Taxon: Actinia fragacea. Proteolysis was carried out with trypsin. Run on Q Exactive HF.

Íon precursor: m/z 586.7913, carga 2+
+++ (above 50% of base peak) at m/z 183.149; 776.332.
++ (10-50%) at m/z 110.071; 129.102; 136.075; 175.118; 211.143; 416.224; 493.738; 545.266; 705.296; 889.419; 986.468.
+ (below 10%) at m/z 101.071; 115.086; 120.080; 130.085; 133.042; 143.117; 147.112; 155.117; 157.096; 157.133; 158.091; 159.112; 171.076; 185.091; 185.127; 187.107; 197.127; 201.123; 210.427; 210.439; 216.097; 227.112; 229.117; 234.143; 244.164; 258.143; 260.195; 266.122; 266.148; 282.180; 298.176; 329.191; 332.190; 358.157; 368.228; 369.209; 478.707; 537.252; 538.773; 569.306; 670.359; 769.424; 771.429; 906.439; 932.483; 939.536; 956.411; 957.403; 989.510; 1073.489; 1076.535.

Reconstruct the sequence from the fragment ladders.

The precursor has m/z 586.7913 and charge 2+, which gives a neutral mass of 1171.568 Da.

y ladder (C-terminus first), start = water + proton (19.018):
y1 175.118: +156.100 = R
y3 329.191: +154.073 = a gap that fits G + P (order open)
y4 416.224: +87.033 = S
y5 545.266: +129.042 = E
y6 705.296: +160.030 = C(+57.02)
y7 776.332: +71.036 = A
y8 889.419: +113.087 = L/I
y9 986.468: +97.049 = P
Subtracting the last y ion from MH+: 186.11 = a gap that fits S + V (order open)

Together the steps give [186.11]PLAC(+57.02)ES[154.073]R, with each open stretch written as its mass. Read L as L or I.

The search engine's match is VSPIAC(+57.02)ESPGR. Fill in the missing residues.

Gap 186.11 -> VS (186.100)
Gap 154.073 -> PG (154.074)
Peptide mass: 1171.566 Da (calculated).

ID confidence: 99%
Annotation:
133.04: immonium C(cam)
157.10: SP-28 internal
157.13: IA-28 internal
158.09: y1-17
159.11: a2
175.12: y1
183.15: PI-28 internal
185.09: SP internal
185.13: IA internal
187.11: b2
211.14: PI internal
266.15: b3-18
282.18: PIA internal
298.18: SPI internal
329.19: y3
416.22: y4
493.74: y9^2
537.25: y10^2
545.27: y5
705.30: y6
776.33: y7
889.42: y8
986.47: y9